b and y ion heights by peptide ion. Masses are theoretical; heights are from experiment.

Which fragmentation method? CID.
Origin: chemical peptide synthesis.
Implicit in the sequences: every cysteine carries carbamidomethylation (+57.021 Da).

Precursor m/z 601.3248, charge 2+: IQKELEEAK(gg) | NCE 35
-----
mz=544.783; intensity=100; ann=y8(2+)
mz=261.156; intensity=71; ann=y1
mz=941.494; intensity=63; ann=b8
mz=960.500; intensity=62; ann=y7
mz=332.193; intensity=59; ann=y2
mz=741.414; intensity=48; ann=b6
mz=870.457; intensity=43; ann=b7
mz=590.278; intensity=29; ann=y4
mz=461.235; intensity=26; ann=y3
mz=242.150; intensity=24; ann=b2
mz=612.372; intensity=19; ann=b5
mz=703.362; intensity=19; ann=y5
mz=832.405; intensity=19; ann=y6
mz=499.287; intensity=16; ann=b4
mz=480.753; intensity=6; ann=y7(2+)
mz=371.211; intensity=5; ann=b6(2+)
mz=471.251; intensity=5; ann=b8(2+)
mz=370.245; intensity=4; ann=b3
mz=1088.558; intensity=4; ann=y8
-----

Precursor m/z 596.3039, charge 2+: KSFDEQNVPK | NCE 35
-----
mz=948.442; intensity=100; ann=b8
mz=244.166; intensity=53; ann=y2
mz=1063.505; intensity=44; ann=y9
mz=714.378; intensity=26; ann=y6
mz=478.230; intensity=21; ann=b4
mz=976.473; intensity=14; ann=y8
mz=829.405; intensity=12; ann=y7
mz=585.336; intensity=9; ann=y5
mz=849.374; intensity=9; ann=b7
mz=532.256; intensity=7; ann=y9(2+)
mz=1045.495; intensity=7; ann=b9
mz=735.331; intensity=5; ann=b6
mz=425.190; intensity=4; ann=b7(2+)
mz=474.725; intensity=4; ann=b8(2+)
mz=523.251; intensity=4; ann=b9(2+)
mz=457.277; intensity=3; ann=y4
mz=607.272; intensity=3; ann=b5
mz=216.134; intensity=2; ann=b2
mz=343.234; intensity=2; ann=y3
mz=363.203; intensity=2; ann=b3
mz=488.740; intensity=2; ann=y8(2+)
mz=415.206; intensity=1; ann=y7(2+)
-----

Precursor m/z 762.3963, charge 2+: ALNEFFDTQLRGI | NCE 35
-----
mz=668.338; intensity=100; ann=b11(2+)
mz=949.510; intensity=40; ann=y8
mz=696.849; intensity=33; ann=b12(2+)
mz=802.442; intensity=31; ann=y7
mz=458.309; intensity=27; ann=y4
mz=687.415; intensity=24; ann=y6
mz=670.336; intensity=23; ann=y11(2+)
mz=1096.579; intensity=21; ann=y9
mz=345.224; intensity=20; ann=y3
mz=575.282; intensity=15; ann=b5
mz=1179.568; intensity=15; ann=b10
mz=586.367; intensity=14; ann=y5
mz=722.351; intensity=14; ann=b6
mz=1066.484; intensity=13; ann=b9
mz=837.378; intensity=11; ann=b7
mz=938.425; intensity=7; ann=b8
mz=613.314; intensity=6; ann=y10(2+)
mz=1225.621; intensity=6; ann=y10
mz=428.214; intensity=5; ann=b4
mz=726.878; intensity=5; ann=y12(2+)
mz=1335.669; intensity=3; ann=b11
mz=299.171; intensity=2; ann=b3
mz=548.793; intensity=2; ann=y9(2+)
mz=1339.664; intensity=2; ann=y11
mz=344.211; intensity=1; ann=y6(2+)
-----

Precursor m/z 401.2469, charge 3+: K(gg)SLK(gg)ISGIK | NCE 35
-----
mz=517.334; intensity=100; ann=y5
mz=343.203; intensity=79; ann=b4(2+)
mz=380.240; intensity=78; ann=y6(2+)
mz=443.261; intensity=59; ann=b3
mz=404.250; intensity=42; ann=y4
mz=436.782; intensity=34; ann=y7(2+)
mz=317.218; intensity=29; ann=y3
mz=480.298; intensity=20; ann=y8(2+)
mz=528.314; intensity=13; ann=b8(2+)
mz=685.399; intensity=13; ann=b4
mz=147.113; intensity=12; ann=y1
mz=330.177; intensity=12; ann=b2
mz=471.772; intensity=9; ann=b7(2+)
mz=260.197; intensity=6; ann=y2
mz=130.602; intensity=5; ann=y2(2+)
mz=259.171; intensity=5; ann=y5(2+)
mz=202.629; intensity=4; ann=y4(2+)
mz=759.472; intensity=4; ann=y6
mz=798.483; intensity=2; ann=b5
-----

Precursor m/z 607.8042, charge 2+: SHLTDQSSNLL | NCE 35
-----
mz=542.257; intensity=100; ann=b10(2+)
mz=533.293; intensity=41; ann=y5
mz=970.422; intensity=9; ann=b9
mz=485.715; intensity=8; ann=b9(2+)
mz=682.315; intensity=6; ann=b6
mz=554.257; intensity=5; ann=b5
mz=245.186; intensity=3; ann=y2
mz=564.288; intensity=3; ann=y10(2+)
mz=769.348; intensity=3; ann=b7
mz=856.380; intensity=3; ann=b8
mz=1083.506; intensity=3; ann=b10
mz=439.230; intensity=2; ann=b4
mz=661.352; intensity=2; ann=y6
mz=359.229; intensity=1; ann=y3
mz=428.693; intensity=1; ann=b8(2+)
-----

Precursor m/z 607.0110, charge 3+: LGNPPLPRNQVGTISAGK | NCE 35
-----
mz=767.939; intensity=100; ann=y15(2+)
mz=719.412; intensity=34; ann=y14(2+)
mz=544.304; intensity=11; ann=b10(2+)
mz=285.156; intensity=10; ann=b3
mz=853.471; intensity=9; ann=y17(2+)
mz=614.344; intensity=6; ann=y12(2+)
mz=593.838; intensity=5; ann=b11(2+)
mz=633.357; intensity=5; ann=y7
mz=824.960; intensity=5; ann=y16(2+)
mz=860.484; intensity=5; ann=y9
mz=592.345; intensity=4; ann=b6
mz=480.275; intensity=3; ann=b9(2+)
mz=382.208; intensity=2; ann=b4
mz=576.335; intensity=1; ann=y6
-----

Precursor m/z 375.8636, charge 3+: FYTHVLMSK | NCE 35
-----
mz=408.226; intensity=100; ann=y7(2+)
mz=489.758; intensity=92; ann=y8(2+)
mz=311.139; intensity=14; ann=b2
mz=478.269; intensity=14; ann=y4
mz=357.702; intensity=13; ann=y6(2+)
mz=365.185; intensity=10; ann=y3
mz=577.338; intensity=9; ann=y5
mz=549.246; intensity=7; ann=b4
mz=275.126; intensity=5; ann=b4(2+)
mz=289.173; intensity=5; ann=y5(2+)
mz=324.661; intensity=5; ann=b5(2+)
mz=147.113; intensity=2; ann=y1
mz=234.145; intensity=2; ann=y2
mz=714.397; intensity=2; ann=y6
mz=239.638; intensity=1; ann=y4(2+)
mz=648.314; intensity=1; ann=b5
-----

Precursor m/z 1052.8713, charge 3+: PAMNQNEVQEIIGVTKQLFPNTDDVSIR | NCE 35
-----
mz=1016.501; intensity=100; ann=y9
mz=1163.569; intensity=46; ann=y10
mz=1308.187; intensity=32; ann=y23(2+)
mz=1276.653; intensity=26; ann=y11
mz=895.476; intensity=23; ann=y16(2+)
mz=1186.645; intensity=23; ann=y21(2+)
mz=1429.238; intensity=23; ann=y25(2+)
mz=1008.560; intensity=15; ann=y18(2+)
mz=1367.662; intensity=15; ann=b12
mz=817.431; intensity=14; ann=y14(2+)
mz=866.965; intensity=14; ann=y15(2+)
mz=997.522; intensity=14; ann=b18(2+)
mz=1494.758; intensity=14; ann=y26(2+)
mz=1404.712; intensity=13; ann=y12
mz=1012.452; intensity=12; ann=b9
mz=1254.578; intensity=12; ann=b11
mz=474.303; intensity=11; ann=y4
mz=940.980; intensity=11; ann=b17(2+)
mz=952.018; intensity=11; ann=y17(2+)
mz=1137.110; intensity=11; ann=y20(2+)
mz=1141.494; intensity=11; ann=b10
mz=1251.166; intensity=11; ann=y22(2+)
mz=1284.642; intensity=11; ann=b23(2+)
mz=884.393; intensity=10; ann=b8
mz=1073.081; intensity=10; ann=y19(2+)
mz=1342.155; intensity=9; ann=b24(2+)
mz=1523.752; intensity=8; ann=b14
mz=589.330; intensity=7; ann=y5
mz=785.325; intensity=7; ann=b7
mz=919.448; intensity=7; ann=y8
mz=1119.583; intensity=7; ann=b20(2+)
mz=1372.217; intensity=7; ann=y24(2+)
mz=542.239; intensity=6; ann=b5
mz=876.951; intensity=6; ann=b16(2+)
mz=1435.205; intensity=6; ann=b26(2+)
mz=1491.747; intensity=6; ann=b27(2+)
mz=1530.277; intensity=6; ann=y27(2+)
mz=582.288; intensity=5; ann=y10(2+)
mz=766.907; intensity=5; ann=y13(2+)
mz=805.405; intensity=5; ann=y7
mz=1633.854; intensity=5; ann=y14
mz=508.754; intensity=4; ann=y9(2+)
mz=1176.604; intensity=4; ann=b21(2+)
mz=1424.684; intensity=4; ann=b13
mz=1532.807; intensity=4; ann=y13
mz=638.830; intensity=3; ann=y11(2+)
mz=656.282; intensity=3; ann=b6
mz=704.357; intensity=3; ann=y6
mz=1391.689; intensity=3; ann=b25(2+)
mz=375.235; intensity=2; ann=y3
mz=414.181; intensity=2; ann=b4
mz=460.228; intensity=2; ann=y8(2+)
mz=702.859; intensity=2; ann=y12(2+)
mz=1071.057; intensity=2; ann=b19(2+)
mz=1624.800; intensity=2; ann=b15
mz=1789.944; intensity=2; ann=y16
mz=403.206; intensity=1; ann=y7(2+)
mz=1732.923; intensity=1; ann=y15
mz=1752.895; intensity=1; ann=b16
-----